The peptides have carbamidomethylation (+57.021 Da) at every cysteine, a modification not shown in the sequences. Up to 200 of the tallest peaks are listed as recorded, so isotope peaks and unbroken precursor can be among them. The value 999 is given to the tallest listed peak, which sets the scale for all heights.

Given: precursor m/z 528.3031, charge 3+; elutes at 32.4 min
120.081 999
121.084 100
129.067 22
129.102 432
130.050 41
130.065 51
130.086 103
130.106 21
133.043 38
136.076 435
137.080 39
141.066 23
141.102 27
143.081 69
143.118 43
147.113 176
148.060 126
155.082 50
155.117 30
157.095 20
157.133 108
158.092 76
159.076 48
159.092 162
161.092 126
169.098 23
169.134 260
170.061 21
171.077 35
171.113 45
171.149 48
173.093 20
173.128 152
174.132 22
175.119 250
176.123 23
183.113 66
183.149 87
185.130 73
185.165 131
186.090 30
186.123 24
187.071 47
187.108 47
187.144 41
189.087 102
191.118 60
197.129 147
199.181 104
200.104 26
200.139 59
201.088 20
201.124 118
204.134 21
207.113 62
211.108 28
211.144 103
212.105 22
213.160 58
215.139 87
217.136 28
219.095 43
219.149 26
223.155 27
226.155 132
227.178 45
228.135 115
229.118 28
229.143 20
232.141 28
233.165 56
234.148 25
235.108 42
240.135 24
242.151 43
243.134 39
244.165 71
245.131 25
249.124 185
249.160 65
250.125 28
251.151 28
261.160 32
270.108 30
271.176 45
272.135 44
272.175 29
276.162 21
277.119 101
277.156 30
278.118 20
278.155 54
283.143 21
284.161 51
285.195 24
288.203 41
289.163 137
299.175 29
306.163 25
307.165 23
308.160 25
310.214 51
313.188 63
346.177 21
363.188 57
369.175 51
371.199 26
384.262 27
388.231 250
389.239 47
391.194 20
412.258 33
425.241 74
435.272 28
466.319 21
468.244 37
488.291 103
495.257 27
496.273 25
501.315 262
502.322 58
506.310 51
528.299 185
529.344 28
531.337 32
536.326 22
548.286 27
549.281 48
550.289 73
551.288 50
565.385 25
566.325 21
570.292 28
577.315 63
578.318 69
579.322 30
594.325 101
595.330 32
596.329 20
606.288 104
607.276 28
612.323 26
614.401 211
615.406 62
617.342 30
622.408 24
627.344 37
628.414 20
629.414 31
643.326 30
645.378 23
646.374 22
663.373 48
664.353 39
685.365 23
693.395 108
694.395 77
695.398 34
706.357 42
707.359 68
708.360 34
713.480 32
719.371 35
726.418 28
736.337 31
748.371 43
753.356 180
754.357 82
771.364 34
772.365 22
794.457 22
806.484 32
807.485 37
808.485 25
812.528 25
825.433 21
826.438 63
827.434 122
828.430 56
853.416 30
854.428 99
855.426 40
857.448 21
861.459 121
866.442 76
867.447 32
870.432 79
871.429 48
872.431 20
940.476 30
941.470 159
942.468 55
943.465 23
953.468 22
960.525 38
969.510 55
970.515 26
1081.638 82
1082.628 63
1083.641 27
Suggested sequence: FEPKPGDVVILVGGR
Confidence: 99%
Chemical formula: C73H119N19O20
Calculated monoisotopic mass: 1581.8879 Da
Matched intensity: 29%
Bonds covered: 10 of 14
Order not fixed by the main ion series: F1-E2, P3-K4, P5-D7
Fragment ions:
- 120.08: imm F
- 501.32: y5
- 175.12: y1
- 388.23: y4
- 614.40: y6
- 249.12: a2
- 753.36: b7-H2O
- 289.16: y3
- 277.12: b2
- 594.33: int(PKPGDV)
- 121.08: imm F+i
- 1081.64: y11
- 754.36: b7-H2O+i
- 870.43: b8
- 158.09: y1-NH3
- 615.41: y6+i
- 502.32: y5+i
- 969.51: b9
- 369.18: int(PGDV)
- 871.43: b8+i
- 272.14: y3-NH3
- 468.24: int(PGDVV)
- 771.36: b7
- 595.33: int(PKPGDV)+i
- 853.42: b8-NH3
- 270.11: int(PGD)
- 250.13: a2+i
- 232.14: y2
- 495.26: int(PKPGD)
- 970.52: b9+i
- 812.53: y8
- 176.12: y1+i
- 645.38: y13-NH3^2
- 772.37: b7+i
- 346.18: a3
- 596.33: int(PKPGDV)+2i
- 872.43: b8+2i

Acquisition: The digestion used trypsin. Spectra were recorded on Q Exactive HF using HCD fragmentation.